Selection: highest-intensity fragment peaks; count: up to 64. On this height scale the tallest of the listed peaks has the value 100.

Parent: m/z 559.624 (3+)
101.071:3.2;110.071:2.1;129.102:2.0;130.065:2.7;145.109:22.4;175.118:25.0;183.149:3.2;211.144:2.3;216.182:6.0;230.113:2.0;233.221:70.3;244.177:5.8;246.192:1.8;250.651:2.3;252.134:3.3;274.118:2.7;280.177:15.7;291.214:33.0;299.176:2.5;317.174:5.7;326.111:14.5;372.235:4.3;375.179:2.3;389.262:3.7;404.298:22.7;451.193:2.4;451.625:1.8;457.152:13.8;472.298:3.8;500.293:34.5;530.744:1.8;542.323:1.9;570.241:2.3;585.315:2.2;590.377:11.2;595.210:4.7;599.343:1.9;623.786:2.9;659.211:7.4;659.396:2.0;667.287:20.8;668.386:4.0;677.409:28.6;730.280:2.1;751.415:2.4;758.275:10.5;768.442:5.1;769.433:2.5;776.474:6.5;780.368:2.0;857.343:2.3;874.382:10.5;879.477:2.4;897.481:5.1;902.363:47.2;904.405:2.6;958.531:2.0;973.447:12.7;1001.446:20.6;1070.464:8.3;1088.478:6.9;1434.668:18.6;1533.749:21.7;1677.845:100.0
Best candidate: (+144.10)-VQQPATQLPIMC(+47.98)R
Confidence: 90%
Mods: an iTRAQ 4-plex tag on the N-terminus and trioxidation on C12; Chemical formula: C67[13C]3H121N20[15N]O22S2; Observed mass: 1675.850 Da; Stretches of unproven order: P4-A5
Interpreted peaks: 101.071 Q immonium; 145.109 intact tag; 175.118 y1; 216.182 a1; 244.177 b1; 326.111 y2; 372.235 b2; 457.152 y3; 472.298 a3; 500.293 b3; 570.241 y4; 667.287 y5; 668.386 b5; 751.415 b6-H2O; 769.433 b6; 780.368 y6; 879.477 b7-H2O; 897.481 b7

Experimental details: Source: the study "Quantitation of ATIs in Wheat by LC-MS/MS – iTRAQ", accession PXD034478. Organisms in this study: Triticum aestivum and Triticum turgidum subsp. durum. Recorded for this sample: material: wholemeal flour (grain); extract: total extractable protein (50% 1-propanol, Tris-HCl, DTT), tryptic peptides; itraq mix: control cultivar (114, 116) and ATI-silenced line (115, 117). Proteolytic enzyme: trypsin. Acquisition was done on Q Exactive HF.